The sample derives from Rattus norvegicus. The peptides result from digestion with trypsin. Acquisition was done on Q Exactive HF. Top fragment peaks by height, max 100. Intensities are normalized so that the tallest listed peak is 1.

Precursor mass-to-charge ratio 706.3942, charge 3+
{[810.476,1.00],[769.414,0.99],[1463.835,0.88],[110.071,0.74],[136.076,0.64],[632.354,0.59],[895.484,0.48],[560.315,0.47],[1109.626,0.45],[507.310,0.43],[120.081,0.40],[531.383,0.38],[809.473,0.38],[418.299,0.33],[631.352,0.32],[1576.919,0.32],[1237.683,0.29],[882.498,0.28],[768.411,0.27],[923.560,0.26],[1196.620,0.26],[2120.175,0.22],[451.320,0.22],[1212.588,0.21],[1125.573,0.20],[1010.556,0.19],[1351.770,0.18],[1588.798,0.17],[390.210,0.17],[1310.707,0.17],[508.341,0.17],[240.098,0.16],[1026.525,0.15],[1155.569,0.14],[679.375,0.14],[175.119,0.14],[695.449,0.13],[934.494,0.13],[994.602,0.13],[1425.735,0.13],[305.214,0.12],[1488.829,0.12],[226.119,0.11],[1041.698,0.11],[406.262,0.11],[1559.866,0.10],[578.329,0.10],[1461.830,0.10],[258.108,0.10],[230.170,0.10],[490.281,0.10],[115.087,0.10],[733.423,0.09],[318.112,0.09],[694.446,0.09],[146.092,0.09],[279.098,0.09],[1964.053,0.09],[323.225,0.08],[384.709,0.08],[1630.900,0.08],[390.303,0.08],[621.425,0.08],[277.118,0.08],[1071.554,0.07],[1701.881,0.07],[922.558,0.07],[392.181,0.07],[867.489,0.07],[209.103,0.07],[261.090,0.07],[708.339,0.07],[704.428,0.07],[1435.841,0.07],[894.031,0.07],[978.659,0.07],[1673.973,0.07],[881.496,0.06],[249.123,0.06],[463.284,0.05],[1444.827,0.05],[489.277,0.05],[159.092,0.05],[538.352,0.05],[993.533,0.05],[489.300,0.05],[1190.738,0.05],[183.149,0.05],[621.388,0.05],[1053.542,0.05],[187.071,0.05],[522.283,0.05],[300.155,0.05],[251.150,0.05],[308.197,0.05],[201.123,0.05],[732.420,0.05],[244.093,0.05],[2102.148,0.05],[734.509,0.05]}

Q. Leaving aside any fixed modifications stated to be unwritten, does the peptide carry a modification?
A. Yes. Reportable: a TMTpro tag on the N-terminus.

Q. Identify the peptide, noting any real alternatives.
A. (tmtpro)-LLYDLADQLHAAVGASR - 99%

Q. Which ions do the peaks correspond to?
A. 110.071 is H immonium; 136.076 is Y immonium; 175.119 is y(1); 300.155 is int(DLA); 305.214 is cleaved tag; 384.709 is y(8) 2+; 390.210 is y(4); 390.303 is a(1); 392.181 is int(LYD); 418.299 is b(1); 489.277 is y(5); 531.383 is b(2); 560.315 is y(6); 631.352 is y(7); 694.446 is b(3); 768.411 is y(8); 809.473 is b(4); 881.496 is y(9); 922.558 is b(5)

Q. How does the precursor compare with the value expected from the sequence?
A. Theoretical m/z = 706.3940, thus error = +0.3 ppm.

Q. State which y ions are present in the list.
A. y1, y4, y5, y6, y7, y8 and y9.